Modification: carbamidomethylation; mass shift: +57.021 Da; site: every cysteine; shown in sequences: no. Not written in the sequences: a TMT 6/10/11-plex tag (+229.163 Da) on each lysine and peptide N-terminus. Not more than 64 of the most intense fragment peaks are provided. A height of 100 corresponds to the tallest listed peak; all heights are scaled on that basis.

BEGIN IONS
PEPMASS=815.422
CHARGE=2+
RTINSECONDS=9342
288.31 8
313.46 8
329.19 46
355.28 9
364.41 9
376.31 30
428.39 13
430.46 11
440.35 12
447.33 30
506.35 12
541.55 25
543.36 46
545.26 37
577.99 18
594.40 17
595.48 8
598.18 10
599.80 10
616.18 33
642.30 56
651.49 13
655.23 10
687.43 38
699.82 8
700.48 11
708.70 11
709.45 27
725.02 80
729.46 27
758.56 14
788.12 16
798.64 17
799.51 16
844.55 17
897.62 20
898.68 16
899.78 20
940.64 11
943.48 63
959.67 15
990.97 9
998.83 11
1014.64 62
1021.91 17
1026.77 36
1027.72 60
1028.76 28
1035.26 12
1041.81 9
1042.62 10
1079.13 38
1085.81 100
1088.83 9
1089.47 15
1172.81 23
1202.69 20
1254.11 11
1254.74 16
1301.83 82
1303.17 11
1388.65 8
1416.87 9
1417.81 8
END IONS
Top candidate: VVIGMDVAASEFY
P(correct): 99%
Formula: C72[13C]4H117N14[15N]O22S
Peptide ends: one end was not made by the enzyme
Order taken from the database: V1-V2, G4-M5, E11-Y13
Fragment ions: 329.19 (y_2 or b_1) | 428.39 (b_2) | 440.35 (y_3-H2O) | 541.55 (b_3) | 545.26 (y_4) | 616.18 (y_5) | 687.43 (y_6) | 729.46 (b_5) | 844.55 (b_6) | 943.48 (b_7) | 1014.64 (b_8) | 1085.81 (b_9) | 1089.47 (y_10) | 1172.81 (b_10) | 1202.69 (y_11) | 1301.83 (y_12 or b_11)

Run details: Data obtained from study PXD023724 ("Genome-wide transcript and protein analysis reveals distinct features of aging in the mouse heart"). Sample origin: Mus musculus. Sample details: strain: Diversity Outbred; material: heart; mixed in run: 10 mice of ages 6, 12 and 18 months, both sexes. Enzyme: trypsin. Acquisition: CID on Orbitrap Fusion. The fragment scans are low resolution (about ±0.5 m/z).